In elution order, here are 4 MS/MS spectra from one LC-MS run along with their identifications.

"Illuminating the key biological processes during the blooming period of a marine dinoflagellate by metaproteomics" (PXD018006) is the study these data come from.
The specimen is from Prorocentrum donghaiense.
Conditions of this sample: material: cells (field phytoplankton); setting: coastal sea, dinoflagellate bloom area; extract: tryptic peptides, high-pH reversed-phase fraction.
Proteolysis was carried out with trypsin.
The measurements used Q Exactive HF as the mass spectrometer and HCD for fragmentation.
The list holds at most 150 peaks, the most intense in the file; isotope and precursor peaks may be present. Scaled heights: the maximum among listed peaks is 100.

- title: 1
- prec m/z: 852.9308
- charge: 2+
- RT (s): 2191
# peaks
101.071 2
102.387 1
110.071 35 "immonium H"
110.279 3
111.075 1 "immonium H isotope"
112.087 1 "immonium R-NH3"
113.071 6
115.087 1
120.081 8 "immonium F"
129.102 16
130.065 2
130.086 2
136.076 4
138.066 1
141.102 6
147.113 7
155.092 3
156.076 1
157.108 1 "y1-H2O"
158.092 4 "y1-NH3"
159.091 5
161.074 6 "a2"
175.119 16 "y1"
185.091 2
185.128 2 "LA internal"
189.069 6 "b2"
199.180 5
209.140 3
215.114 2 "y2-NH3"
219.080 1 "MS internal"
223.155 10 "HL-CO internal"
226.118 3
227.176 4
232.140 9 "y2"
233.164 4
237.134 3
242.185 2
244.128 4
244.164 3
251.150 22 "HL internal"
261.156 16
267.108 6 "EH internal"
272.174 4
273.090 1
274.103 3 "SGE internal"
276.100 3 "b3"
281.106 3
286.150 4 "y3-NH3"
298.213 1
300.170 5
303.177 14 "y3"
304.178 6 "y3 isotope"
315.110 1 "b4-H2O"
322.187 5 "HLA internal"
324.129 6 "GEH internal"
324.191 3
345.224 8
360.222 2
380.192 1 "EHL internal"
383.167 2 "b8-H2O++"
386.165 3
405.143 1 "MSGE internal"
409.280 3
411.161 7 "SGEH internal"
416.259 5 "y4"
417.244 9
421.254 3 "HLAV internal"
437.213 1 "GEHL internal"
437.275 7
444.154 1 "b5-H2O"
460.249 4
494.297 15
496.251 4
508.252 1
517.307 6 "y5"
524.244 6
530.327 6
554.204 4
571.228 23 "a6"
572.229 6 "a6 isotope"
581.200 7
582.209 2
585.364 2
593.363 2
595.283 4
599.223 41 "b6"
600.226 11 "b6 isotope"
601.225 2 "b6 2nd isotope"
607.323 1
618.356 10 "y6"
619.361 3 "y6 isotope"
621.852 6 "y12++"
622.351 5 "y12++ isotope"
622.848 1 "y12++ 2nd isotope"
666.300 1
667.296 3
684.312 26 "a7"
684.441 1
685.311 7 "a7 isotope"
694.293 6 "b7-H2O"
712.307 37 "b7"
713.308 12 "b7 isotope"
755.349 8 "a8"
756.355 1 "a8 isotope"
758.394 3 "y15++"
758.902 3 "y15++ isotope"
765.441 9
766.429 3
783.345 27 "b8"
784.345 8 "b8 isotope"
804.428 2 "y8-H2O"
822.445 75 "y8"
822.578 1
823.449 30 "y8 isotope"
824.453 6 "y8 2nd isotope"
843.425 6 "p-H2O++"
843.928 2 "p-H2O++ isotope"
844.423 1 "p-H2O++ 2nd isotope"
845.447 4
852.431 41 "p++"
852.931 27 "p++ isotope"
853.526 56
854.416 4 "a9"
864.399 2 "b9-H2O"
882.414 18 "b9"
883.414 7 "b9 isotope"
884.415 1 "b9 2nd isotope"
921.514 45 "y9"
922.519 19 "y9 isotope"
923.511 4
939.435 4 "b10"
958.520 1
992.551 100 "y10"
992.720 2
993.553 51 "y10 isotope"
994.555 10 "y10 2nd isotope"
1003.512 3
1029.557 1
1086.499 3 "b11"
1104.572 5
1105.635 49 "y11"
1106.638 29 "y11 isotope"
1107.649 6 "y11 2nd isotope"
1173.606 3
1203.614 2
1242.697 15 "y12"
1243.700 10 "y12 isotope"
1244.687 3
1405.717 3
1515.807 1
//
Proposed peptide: GMSGEHLAVGFTTIAGR at M+1
Assignment confidence: 0.99
Modified residues: none | Theoretical neutral mass: 1702.8461 Da | Intensity explained: 76% | Bond coverage: 14 of 16

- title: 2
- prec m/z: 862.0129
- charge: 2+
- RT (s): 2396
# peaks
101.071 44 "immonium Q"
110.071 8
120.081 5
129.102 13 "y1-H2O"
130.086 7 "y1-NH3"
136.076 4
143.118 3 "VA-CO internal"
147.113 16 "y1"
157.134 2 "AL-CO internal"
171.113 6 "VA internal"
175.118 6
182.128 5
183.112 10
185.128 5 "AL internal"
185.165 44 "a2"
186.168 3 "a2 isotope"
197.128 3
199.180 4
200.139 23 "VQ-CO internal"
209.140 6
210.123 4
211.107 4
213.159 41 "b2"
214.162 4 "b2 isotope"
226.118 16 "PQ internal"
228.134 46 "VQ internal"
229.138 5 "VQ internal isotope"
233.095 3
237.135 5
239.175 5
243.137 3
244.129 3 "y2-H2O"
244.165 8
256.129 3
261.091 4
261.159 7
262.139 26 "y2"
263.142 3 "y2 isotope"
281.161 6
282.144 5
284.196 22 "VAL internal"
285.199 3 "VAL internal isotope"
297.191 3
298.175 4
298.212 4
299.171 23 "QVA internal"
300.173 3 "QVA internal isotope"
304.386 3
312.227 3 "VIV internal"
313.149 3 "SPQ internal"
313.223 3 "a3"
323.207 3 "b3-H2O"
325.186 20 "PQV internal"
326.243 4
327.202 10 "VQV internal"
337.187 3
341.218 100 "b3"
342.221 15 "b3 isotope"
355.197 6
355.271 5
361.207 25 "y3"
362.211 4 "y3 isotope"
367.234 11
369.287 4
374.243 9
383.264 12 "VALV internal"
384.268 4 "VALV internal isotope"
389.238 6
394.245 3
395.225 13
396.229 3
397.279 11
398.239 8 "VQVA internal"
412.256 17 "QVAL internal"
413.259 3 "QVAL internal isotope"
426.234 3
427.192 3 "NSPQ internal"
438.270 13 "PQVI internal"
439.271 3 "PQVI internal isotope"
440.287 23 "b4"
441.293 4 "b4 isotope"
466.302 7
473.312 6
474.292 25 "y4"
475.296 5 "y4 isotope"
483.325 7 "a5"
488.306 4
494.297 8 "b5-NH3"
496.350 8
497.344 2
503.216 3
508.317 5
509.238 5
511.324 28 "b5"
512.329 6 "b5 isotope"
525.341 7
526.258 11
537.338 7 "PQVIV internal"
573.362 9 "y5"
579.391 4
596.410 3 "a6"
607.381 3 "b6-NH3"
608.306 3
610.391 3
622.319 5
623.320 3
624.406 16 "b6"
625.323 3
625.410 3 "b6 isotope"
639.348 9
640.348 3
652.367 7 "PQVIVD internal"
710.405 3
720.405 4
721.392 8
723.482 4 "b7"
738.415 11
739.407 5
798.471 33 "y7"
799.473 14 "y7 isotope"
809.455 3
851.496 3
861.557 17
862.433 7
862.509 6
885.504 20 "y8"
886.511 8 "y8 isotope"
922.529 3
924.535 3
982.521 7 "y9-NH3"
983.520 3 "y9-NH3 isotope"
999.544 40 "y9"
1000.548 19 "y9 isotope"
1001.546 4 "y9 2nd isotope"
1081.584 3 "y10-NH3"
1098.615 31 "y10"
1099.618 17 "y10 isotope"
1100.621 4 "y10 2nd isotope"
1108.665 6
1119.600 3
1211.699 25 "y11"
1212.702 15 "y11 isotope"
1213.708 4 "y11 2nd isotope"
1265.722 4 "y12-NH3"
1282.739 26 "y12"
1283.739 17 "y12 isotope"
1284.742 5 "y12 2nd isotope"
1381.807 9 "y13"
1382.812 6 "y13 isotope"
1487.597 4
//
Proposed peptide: LVQVALVNSPQVIVDK at M+1
Assignment confidence: 0.99
Modified residues: none | Theoretical neutral mass: 1721.0087 Da | Intensity explained: 74% | Bond coverage: 13 of 15

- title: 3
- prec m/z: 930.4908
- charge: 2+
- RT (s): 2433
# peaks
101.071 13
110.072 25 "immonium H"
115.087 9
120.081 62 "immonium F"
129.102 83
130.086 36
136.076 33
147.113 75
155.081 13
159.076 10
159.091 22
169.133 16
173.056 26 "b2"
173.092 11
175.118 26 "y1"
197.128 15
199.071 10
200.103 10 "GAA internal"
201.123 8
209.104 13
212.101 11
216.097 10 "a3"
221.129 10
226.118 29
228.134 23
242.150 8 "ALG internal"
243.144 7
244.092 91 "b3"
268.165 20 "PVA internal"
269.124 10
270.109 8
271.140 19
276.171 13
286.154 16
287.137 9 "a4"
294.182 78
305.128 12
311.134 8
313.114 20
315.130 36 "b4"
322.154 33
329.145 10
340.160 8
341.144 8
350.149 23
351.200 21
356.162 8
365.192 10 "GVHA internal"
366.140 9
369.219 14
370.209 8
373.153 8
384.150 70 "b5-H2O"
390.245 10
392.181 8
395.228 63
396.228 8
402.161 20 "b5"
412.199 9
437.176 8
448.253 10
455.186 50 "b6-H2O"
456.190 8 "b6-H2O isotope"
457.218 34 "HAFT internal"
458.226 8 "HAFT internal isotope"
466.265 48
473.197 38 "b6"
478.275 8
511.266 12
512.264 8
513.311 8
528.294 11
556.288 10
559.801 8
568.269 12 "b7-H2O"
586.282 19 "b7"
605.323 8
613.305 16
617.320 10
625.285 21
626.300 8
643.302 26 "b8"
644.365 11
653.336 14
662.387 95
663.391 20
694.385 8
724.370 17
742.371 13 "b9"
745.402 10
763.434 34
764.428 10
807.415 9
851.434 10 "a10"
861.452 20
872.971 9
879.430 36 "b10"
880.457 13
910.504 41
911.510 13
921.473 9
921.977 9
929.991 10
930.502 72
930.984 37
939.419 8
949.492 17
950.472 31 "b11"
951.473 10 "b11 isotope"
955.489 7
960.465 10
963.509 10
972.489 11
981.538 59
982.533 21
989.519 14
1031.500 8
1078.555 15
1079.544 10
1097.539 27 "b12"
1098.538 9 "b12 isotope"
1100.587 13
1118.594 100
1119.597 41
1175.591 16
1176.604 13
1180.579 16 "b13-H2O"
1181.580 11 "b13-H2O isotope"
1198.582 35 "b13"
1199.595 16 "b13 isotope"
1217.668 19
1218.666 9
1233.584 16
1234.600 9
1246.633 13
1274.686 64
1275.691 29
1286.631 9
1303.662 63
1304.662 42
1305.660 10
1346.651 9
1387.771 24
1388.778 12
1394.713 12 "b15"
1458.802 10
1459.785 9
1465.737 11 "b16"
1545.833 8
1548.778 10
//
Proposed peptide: DGAASALGVHAFTPVAAFR at M+2
Assignment confidence: 0.99
Modified residues: none | Theoretical neutral mass: 1856.9533 Da | Intensity explained: 27% | Bond coverage: 15 of 18

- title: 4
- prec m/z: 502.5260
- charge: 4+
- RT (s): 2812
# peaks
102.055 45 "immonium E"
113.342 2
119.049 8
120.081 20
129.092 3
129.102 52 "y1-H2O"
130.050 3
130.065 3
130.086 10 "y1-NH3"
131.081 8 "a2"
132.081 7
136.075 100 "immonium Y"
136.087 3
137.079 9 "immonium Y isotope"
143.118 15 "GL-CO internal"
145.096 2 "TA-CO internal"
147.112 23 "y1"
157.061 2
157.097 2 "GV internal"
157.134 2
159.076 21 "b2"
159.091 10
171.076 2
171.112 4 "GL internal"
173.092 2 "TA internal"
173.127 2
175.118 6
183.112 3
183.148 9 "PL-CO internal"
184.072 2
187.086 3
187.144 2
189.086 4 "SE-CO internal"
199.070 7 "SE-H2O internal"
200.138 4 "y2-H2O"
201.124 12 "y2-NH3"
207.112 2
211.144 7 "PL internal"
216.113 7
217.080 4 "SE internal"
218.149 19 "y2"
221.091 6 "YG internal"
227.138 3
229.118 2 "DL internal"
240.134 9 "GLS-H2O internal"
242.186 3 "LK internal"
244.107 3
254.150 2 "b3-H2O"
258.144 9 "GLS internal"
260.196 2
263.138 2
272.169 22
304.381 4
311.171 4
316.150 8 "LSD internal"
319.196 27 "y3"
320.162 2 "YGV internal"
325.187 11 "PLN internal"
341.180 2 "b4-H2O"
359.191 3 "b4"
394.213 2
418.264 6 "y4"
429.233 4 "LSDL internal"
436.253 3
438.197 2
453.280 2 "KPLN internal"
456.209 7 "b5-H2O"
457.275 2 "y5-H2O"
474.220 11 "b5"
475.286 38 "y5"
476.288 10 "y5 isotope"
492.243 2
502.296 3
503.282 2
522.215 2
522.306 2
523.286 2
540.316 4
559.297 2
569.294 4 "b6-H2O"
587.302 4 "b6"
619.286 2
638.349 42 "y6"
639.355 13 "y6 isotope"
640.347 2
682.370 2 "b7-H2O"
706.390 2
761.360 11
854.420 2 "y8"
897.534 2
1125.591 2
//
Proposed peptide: TGLSDLLKPLNSEYGVTAK at M+1
Assignment confidence: 0.98
Modified residues: none | Theoretical neutral mass: 2005.0732 Da | Intensity explained: 77% | Bond coverage: 11 of 18